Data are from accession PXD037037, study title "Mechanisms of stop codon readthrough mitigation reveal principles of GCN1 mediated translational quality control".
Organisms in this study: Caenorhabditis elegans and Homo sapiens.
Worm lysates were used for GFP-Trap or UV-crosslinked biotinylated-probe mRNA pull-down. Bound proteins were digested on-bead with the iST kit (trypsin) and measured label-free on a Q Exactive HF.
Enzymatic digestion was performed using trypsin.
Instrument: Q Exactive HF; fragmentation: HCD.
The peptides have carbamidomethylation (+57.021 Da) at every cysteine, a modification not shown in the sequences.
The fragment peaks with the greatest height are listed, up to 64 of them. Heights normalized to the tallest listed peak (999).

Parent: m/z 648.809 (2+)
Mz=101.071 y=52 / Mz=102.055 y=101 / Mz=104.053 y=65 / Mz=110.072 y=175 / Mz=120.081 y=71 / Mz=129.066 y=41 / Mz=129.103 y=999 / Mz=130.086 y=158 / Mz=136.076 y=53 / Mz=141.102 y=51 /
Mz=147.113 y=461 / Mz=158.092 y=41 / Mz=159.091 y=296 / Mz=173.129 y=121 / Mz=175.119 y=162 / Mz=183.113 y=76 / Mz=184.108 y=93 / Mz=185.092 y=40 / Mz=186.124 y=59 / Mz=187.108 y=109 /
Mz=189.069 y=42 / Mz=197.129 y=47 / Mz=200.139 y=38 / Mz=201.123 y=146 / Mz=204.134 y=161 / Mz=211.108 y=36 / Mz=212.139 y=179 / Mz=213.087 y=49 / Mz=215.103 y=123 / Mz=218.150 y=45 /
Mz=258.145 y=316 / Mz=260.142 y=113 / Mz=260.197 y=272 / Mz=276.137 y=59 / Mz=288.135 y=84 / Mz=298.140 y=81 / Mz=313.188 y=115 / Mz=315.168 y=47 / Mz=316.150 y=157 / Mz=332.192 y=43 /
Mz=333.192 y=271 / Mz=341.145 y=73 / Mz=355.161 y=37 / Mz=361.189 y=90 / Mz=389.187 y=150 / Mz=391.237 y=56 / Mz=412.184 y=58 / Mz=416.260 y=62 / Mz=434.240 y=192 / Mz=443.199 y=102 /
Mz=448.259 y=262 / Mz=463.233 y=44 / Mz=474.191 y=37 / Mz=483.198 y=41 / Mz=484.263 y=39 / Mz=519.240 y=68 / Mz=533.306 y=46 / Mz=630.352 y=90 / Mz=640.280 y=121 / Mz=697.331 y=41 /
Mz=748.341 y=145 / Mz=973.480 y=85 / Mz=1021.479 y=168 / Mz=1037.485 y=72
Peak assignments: {"101.07": "imm(Q)", "104.05": "imm(M)", "120.08": "imm(F)", "129.10": "y1-H2O", "130.09": "y1-NH3", "147.11": "y1", "186.12": "y2-H2O", "187.11": "y2-NH3", "204.13": "y2", "212.14": "b2-CH4SO", "276.14": "b2", "315.17": "y3-NH3", "332.19": "y3", "463.23": "y4", "1021.48": "y9"}
Leading candidate: M(ox)KPDQAFMQGK
Estimated confidence: 75%
Next best: MKPDQAFM(ox)QGK [25%]
Protein's organism: Caenorhabditis elegans
Observed mass: 1295.603 Da